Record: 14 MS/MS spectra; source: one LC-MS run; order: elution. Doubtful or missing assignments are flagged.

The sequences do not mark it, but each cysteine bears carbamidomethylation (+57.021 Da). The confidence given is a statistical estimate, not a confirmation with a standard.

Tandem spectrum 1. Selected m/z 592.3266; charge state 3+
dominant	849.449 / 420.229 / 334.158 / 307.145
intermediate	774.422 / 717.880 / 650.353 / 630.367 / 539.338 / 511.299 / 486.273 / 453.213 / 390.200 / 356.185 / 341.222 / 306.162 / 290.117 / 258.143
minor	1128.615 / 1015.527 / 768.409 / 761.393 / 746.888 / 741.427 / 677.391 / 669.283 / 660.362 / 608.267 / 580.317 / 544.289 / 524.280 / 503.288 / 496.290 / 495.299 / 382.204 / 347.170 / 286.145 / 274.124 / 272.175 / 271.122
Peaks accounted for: y2 +CK at 307.145 | y3 +I at 420.229 | y5 +PI at 630.367 | y11(2+) at 660.362 | y12(2+) +N[+0.9840] at 717.880 | y13(2+) +I at 774.422 | b3 +NII at 341.222 | y2-NH3 at 290.117 | REPI internal at 496.290
Rank 1: NIIN[+0.9840]GTVFREPIICK [45%]; alternatively NILN[+0.9840]GTVFREPIICK [45%]
The I/L forms fit the peaks equally well.

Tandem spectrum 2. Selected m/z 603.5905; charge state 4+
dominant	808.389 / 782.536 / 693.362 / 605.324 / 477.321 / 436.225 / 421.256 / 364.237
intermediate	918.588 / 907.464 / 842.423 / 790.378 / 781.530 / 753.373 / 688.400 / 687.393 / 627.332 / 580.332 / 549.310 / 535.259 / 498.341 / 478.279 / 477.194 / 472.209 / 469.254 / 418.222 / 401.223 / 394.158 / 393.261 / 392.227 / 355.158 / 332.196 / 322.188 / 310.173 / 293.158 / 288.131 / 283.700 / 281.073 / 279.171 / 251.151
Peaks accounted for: y4 at 436.225 | y5 +I at 549.310 | y7 +SG at 693.362 | y8 +D at 808.389 | y9 +V at 907.464 | b2 +IH at 251.151 | b3 +I at 364.237 | b4 +I at 477.321 | y8-H2O at 790.378 | b11-H2O(2+) at 580.332 | b13-H2O(2+) at 687.393
Rank 1: IHIIPDKATSTLTIVDSGIGMTK [90%]
Molecular formula: C106H183N27O34S
Calculated monoisotopic mass: 2410.3141 Da
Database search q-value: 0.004
Order not shown by the fragments: I1-H2, P5-I14, S17-G18, G20-K23

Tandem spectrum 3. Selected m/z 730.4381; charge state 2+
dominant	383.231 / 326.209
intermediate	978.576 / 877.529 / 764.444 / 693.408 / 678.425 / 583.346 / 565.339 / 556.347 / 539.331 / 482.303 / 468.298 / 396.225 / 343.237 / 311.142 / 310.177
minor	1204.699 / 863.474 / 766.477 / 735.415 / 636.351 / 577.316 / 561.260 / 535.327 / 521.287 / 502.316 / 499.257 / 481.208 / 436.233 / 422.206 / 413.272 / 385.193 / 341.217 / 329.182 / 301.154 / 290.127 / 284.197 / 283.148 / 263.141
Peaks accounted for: y3 +VPK at 343.237 | y6 +GGV at 556.347 | y7 +H at 693.408 | y8 +A at 764.444 | y9 +I at 877.529 | y10 +T at 978.576 | y11(2+) +V at 539.331 | b3 +[+27.9949]-LLA at 326.209 | b4 +G at 383.231 | b5 +V at 482.303 | b6 +T at 583.346 | b6-H2O at 565.339 | b7-H2O at 678.425 | AGVT internal at 329.182
Rank 1: [+27.9949]-LLAGVTIAHGGVVPK [90%]
Molecular formula: C67H114N18O18
Calculated monoisotopic mass: 1458.8558 Da
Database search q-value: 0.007
Protein: Histone H2A (LOC123411592, F2CVZ1)
Organism: Hordeum vulgare
Order not shown by the fragments: L1-A3, G10-V12, V13-K15

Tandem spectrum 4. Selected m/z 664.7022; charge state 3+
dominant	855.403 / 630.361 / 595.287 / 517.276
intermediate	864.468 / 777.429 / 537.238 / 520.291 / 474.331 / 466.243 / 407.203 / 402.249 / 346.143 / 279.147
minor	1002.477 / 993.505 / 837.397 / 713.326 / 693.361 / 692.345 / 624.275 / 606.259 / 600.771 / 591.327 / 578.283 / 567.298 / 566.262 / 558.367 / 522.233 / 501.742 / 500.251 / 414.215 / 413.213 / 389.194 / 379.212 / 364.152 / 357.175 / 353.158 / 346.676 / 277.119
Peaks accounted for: y4 at 474.331 | b2 +[+27.9949]-HL at 279.147 | b3 +Q at 407.203 | b4 +L at 520.291 | b5 +A at 591.327 | b3-H2O at 389.194 | b12-H2O(2+) at 693.361 | a3 at 379.212
Rank 1: [+27.9949]-HLQLAIRGDEELDTLIK [35%]; alternatively anything else [65%]

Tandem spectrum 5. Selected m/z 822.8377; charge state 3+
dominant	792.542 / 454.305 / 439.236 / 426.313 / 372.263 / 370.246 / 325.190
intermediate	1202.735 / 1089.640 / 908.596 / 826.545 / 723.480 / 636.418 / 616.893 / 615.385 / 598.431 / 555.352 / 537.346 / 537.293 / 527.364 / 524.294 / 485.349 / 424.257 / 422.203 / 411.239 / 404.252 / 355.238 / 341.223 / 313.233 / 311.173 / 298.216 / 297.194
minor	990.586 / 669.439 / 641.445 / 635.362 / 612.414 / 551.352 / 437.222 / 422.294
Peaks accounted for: y3 +PKK at 372.263 | y4 +L at 485.349 | y5 +L at 598.431 | y8 +NPV at 908.596 | y11(2+) +PNI at 616.893 | b20(2+) at 990.586 | y3-NH3 at 355.238
Rank 1: LLTGVTIAHGGVLPNINPVLLPKK selected as M+2 [40%]; alternatively LLTGVTIAHGGVLPN[+0.9840]INPVLLPKK selected as M+1 [20%]; alternatively anything else [40%]
A deamidated peptide is hard to tell from a heavier isotope of the unmodified one.

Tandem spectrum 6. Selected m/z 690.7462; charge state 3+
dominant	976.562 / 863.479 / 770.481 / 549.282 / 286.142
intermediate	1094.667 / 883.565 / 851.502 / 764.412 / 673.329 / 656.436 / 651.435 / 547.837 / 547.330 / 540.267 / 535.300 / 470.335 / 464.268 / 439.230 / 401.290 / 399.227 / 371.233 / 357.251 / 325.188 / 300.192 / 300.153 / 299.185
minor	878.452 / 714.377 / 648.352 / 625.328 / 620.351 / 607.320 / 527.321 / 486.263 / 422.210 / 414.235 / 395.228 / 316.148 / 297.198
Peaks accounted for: y3 +LPK at 357.251 | y4 +L at 470.335 | y6 +SV at 656.436 | y7 +N at 770.481 | y8 +I at 883.565 | y10 +PN at 1094.667 | y10(2+) at 547.837 | b9 at 764.412 | b10 +V at 863.479 | b11 +I at 976.562 | SVL internal at 300.192 | IPN internal at 325.188 | GVTI internal at 371.233 | INSV internal at 414.235 | PNIN internal at 439.230
Rank 1: AGVTIAHGGVIPNINSVLLPK [90%]
Molecular formula: C94H160N26O26
Calculated monoisotopic mass: 2069.1997 Da
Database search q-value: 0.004
Order not shown by the fragments: A1-G9, P12-N13, S16-V17, L19-K21

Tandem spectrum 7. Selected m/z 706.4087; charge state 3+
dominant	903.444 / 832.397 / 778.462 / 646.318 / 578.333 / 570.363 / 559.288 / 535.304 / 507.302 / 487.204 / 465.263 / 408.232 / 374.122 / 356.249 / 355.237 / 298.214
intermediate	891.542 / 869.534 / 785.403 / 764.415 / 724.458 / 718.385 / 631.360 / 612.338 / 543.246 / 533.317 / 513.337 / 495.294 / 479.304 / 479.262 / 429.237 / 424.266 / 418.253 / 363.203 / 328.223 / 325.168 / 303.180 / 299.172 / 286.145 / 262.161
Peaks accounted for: y5 at 513.337 | y6 +G at 570.363 | y8 +AH at 778.462 | y9 +I at 891.542 | b3 +DEE at 374.122 | b4 +L at 487.204 | b7 +GKL at 785.403 | LLA internal at 298.214 | LLAG internal at 355.237
Rank 1: DEELGKLLAGVTIAHGGVIPK [90%]
Molecular formula: C95H161N25O29
Calculated monoisotopic mass: 2116.1892 Da
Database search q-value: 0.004
Order not shown by the fragments: D1-E3, G5-L7, L8-T12, A14-H15, G17-K21

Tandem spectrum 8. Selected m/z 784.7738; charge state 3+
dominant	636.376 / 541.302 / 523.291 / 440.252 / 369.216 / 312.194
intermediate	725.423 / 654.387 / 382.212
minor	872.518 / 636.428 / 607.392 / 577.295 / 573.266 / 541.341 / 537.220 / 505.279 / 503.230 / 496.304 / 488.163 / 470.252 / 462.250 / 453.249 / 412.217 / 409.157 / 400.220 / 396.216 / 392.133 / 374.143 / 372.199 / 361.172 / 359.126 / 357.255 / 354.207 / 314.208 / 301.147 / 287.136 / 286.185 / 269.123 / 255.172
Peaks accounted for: y3 +LPK at 357.255 | y5 +HL at 607.392 | y7 +HQ at 872.518 | b2 +[+27.9949]-LL at 255.172 | b3 +G at 312.194 | b4 +G at 369.216 | b5 +A at 440.252 | b6 +T at 541.302 | b7 +I at 654.387 | b8 +A at 725.423 | b6-H2O at 523.291 | b7-H2O at 636.376 | GGAT internal at 287.136 | PNIH internal at 462.250
Rank 1: [+27.9949]-LLGGATIASGGVMPNIHQHLLPK [40%]; alternatively anything else [60%]

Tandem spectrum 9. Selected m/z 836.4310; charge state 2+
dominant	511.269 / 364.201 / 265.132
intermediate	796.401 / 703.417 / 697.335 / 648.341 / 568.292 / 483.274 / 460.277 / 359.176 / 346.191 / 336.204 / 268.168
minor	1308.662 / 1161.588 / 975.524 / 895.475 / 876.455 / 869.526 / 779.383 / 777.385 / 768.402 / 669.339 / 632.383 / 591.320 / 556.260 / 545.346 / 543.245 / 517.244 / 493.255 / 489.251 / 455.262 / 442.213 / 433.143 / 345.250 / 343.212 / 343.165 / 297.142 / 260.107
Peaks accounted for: y3 +VVK at 345.250 | y4 +D at 460.277 | y5 +M at 591.320 | y6 +G at 648.341 | y7 +E at 777.385 | y8 +V at 876.455 | y9 +V at 975.524 | y11 +GE at 1161.588 | y12 +F at 1308.662 | b2 +[+27.9949]-HV at 265.132 | b3 +V at 364.201 | b4 +F at 511.269 | b5 +G at 568.292 | b6 +E at 697.335 | b7 +V at 796.401 | b8 +V at 895.475 | b3-H2O at 346.191 | b4-H2O at 493.255 | a3 at 336.204 | a4 at 483.274 | a6 at 669.339 | EGMD internal at 433.143
Rank 1: [+27.9949]-HVVFGEVVEGMDVVK [85%]; alternatively anything else [15%]
Molecular formula: C75H118N18O23S
Calculated monoisotopic mass: 1670.8338 Da
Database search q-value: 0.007
Protein: Peptidyl-prolyl cis-trans isomerase (LOC123402860, A0A8I6Y1Y4)
Organism: Hordeum vulgare
Order not shown by the fragments: H1-V2, V13-K15

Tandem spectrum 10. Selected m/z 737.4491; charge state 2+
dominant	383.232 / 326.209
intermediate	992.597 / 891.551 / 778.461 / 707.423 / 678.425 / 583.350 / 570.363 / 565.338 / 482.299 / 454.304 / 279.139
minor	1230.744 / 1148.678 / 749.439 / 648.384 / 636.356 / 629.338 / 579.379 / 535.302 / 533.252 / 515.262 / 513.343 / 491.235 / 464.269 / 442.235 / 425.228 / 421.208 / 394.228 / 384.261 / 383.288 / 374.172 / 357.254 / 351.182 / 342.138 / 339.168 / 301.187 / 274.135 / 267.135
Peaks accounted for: y3 +IPK at 357.254 | y5 +GV at 513.343 | y6 +G at 570.363 | y7 +H at 707.423 | y8 +A at 778.461 | y9 +I at 891.551 | y10 +T at 992.597 | y12 +GV at 1148.678 | b3 +[+27.9949]-LLA at 326.209 | b4 +G at 383.232 | b5 +V at 482.299 | b6 +T at 583.350 | b13 at 1230.744 | b6-H2O at 565.338 | b7-H2O at 678.425 | a5 at 454.304 | HGGV internal at 351.182
Rank 1: [+27.9949]-LLAGVTIAHGGVIPK [90%]
Molecular formula: C68H116N18O18
Calculated monoisotopic mass: 1472.8715 Da
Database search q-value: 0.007
Order not shown by the fragments: L1-A3, G11-V12, P14-K15

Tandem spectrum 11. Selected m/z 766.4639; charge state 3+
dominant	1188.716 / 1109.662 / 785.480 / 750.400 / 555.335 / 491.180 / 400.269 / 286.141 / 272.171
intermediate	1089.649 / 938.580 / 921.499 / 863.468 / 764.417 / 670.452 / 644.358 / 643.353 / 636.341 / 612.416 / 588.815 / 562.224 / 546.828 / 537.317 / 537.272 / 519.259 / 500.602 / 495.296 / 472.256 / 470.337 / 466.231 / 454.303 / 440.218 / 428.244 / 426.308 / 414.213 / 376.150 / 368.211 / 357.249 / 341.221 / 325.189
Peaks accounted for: y3 +LPK at 357.249 | y4 +L at 470.337 | y6 +TV at 670.452 | y7 +N[+0.9840] at 785.480 | y10 +PNI at 1109.662 | y10(2+) at 555.335 | b5 at 454.303 | b12 at 1089.649 | b13 +V at 1188.716 | y10-NH3(2+) at 546.828 | a5 at 426.308 | PNI internal at 325.189 | LAGV internal at 341.221 | PNIN[+0.9840] internal at 440.218
Rank 1: LLAGVTIAHGGVVPNIN[+0.9840]TVLLPK [90%]
Molecular formula: C106H181N27O29
Calculated monoisotopic mass: 2296.3519 Da
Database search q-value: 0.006
Order not shown by the fragments: L1-V5, T6-V12, P14-I16, T18-V19, L21-K23

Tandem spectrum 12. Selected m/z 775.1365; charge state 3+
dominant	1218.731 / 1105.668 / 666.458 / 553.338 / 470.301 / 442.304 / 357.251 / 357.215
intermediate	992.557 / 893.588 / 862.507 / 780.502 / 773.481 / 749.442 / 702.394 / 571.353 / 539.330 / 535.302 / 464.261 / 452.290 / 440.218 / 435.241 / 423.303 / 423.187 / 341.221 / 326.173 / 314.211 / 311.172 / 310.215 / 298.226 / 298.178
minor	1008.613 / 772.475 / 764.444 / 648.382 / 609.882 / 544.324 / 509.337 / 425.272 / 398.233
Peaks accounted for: y3 +LPK at 357.251 | y6 +PVL at 666.458 | y7 +N at 780.502 | y8 +I at 893.588 | y9 +N[+0.9840] at 1008.613 | y10 +P at 1105.668 | y10(2+) at 553.338 | y11(2+) +I at 609.882 | b3 +LLS at 314.211 | b5 +GV at 470.301 | b6 +T at 571.353 | b13 at 1218.731 | b5-H2O at 452.290 | b12-H2O(2+) at 544.324 | a5 at 442.304 | VIP internal at 310.215 | NPV internal at 311.172 | IPN[+0.9840] internal at 326.173 | LSGV internal at 357.215 | PVLL internal at 423.303 | PN[+0.9840]IN internal at 440.218
Rank 1: LLSGVTIAHGGVIPN[+0.9840]INPVLLPK [90%]
Molecular formula: C108H183N27O29
Calculated monoisotopic mass: 2322.3675 Da
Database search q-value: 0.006
Protein: Histone H2A (LOC123448093, A0A8I6WGR4)
Organism: Hordeum vulgare
Order not shown by the fragments: L1-S3, G4-V5, I7-V12, P18-L20, L21-K23

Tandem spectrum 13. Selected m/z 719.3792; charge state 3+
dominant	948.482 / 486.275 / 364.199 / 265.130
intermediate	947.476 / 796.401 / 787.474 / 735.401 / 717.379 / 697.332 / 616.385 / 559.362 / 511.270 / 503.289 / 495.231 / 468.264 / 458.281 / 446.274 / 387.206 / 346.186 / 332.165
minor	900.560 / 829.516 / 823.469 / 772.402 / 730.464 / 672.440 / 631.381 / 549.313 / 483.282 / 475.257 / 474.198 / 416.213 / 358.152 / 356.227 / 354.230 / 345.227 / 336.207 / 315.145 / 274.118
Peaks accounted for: y4 at 503.289 | y5 +K at 631.381 | y7 +VV at 829.516 | b2 +[+27.9949]-HV at 265.130 | b3 +V at 364.199 | b4 +F at 511.270 | b6 +GE at 697.332 | b7 +V at 796.401 | b3-H2O at 346.186 | a3 at 336.207 | KNI internal at 356.227
Rank 1: [+27.9949]-HVVFGEVVEGMDVVKNIEK [35%]; alternatively anything else [65%]

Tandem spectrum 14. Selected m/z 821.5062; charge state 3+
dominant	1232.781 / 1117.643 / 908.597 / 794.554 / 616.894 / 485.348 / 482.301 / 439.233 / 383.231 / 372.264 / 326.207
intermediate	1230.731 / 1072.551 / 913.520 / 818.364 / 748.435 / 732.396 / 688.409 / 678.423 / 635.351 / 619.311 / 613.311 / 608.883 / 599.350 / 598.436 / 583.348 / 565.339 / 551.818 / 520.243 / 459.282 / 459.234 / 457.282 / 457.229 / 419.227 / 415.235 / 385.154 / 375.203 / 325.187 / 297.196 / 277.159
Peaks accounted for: y3 +PKK at 372.264 | y4 +L at 485.348 | y5 +L at 598.436 | y7 +PV at 794.554 | y8 +N at 908.597 | y11 +PNI at 1232.781 | y11(2+) at 616.894 | b3 +[+27.9949]-LLA at 326.207 | b4 +G at 383.231 | b5 +V at 482.301 | b6 +T at 583.348 | b12 at 1117.643 | b13 +I at 1230.731 | b6-H2O at 565.339 | b7-H2O at 678.423 | IPN internal at 325.187 | PNIN internal at 439.233 | PNINPV internal at 635.351
Rank 1: [+27.9949]-LLAGVTIAHGGVIPNINPVLLPKK [25%]; alternatively [+27.9949]-LLAGVTIAHGGVLPNINPVLLPKK [10%]; alternatively anything else [65%]
The I/L forms fit the peaks equally well.

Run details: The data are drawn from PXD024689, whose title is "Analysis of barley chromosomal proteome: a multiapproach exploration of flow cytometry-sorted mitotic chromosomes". The biological material was derived from Hordeum vulgare. The study characterises the proteome of barley mitotic metaphase chromosomes purified by flow cytometric sorting, testing several nuclease-assisted protein extraction and peptide fractionation protocols. Enrichment of chromosomal proteins was assessed against the original root-tip homogenate and the chromosome-depleted fraction. Conditions of this sample: strain: Morex. Protease: trypsin. MS instrument: maXis.